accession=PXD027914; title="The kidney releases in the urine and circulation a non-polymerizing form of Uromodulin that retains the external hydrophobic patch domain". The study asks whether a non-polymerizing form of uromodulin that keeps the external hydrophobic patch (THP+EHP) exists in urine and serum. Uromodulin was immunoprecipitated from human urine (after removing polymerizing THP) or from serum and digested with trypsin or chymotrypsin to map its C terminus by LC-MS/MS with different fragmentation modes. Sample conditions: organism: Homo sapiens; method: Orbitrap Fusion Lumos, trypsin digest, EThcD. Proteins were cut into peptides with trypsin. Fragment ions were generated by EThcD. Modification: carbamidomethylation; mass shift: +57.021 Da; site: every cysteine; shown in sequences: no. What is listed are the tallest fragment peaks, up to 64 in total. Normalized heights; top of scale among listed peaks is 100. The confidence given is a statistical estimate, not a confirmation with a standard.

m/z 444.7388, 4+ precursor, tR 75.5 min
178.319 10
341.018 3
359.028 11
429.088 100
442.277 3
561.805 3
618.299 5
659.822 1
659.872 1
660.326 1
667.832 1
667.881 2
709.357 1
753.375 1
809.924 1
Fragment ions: {"618.299": "y10^2+", "442.277": "b4", "660.326": "z11^2+ isotope", "667.832": "y11^2+", "809.924": "c14^2+", "659.822": "z11^2+", "709.357": "z12^2+"}
Top hit: RVSVVGDFNIWDGRR [highly likely]
Modifications: none
Elemental formula: C78H122N26O22
Theoretical neutral mass: 1774.9227 Da
Mass error: +1.9 ppm
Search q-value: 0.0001
Neutral mass: 1774.926 Da
Residues the ladder does not order: R1-S3, G6-R14